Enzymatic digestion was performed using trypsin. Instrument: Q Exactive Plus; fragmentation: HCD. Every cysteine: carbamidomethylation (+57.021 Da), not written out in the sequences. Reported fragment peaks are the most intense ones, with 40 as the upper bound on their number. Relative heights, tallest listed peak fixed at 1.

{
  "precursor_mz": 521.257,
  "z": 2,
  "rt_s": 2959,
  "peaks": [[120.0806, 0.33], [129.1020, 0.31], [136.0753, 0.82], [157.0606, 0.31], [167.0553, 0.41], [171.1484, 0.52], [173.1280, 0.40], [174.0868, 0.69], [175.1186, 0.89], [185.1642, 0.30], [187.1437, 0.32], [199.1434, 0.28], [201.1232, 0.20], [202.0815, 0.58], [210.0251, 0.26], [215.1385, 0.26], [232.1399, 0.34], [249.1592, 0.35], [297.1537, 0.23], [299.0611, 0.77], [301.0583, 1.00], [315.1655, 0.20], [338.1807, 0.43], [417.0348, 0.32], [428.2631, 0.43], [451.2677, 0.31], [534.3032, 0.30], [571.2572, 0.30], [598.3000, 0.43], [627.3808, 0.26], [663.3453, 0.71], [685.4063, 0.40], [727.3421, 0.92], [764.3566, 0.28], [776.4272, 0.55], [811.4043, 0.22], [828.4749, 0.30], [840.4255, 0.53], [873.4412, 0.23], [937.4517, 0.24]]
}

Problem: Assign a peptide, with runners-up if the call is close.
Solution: NSLEM(+15.99)IYR (prob. 0.99)

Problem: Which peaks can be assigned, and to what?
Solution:
mz,ion
175.1186,y1
338.1807,y2
451.2677,y3
598.3000,y4
727.3421,y5
840.4255,y6
202.0815,b2
315.1655,b3
534.3032,y4-CH4SO
663.3453,y5-CH4SO
776.4272,y6-CH4SO
297.1537,b3-H2O
174.0868,a2
136.0753,immonium Y

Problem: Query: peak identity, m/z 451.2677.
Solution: The peak at m/z 451.2677 is y3: the last 3 residues (IYR), charge 1+.

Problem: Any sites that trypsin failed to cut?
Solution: No missed cleavages.

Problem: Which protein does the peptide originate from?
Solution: Carboxypeptidase (AXG93_1040s1480, A0A176VF02), residues 484 to 491.

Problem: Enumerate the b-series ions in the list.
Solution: b2 and b3.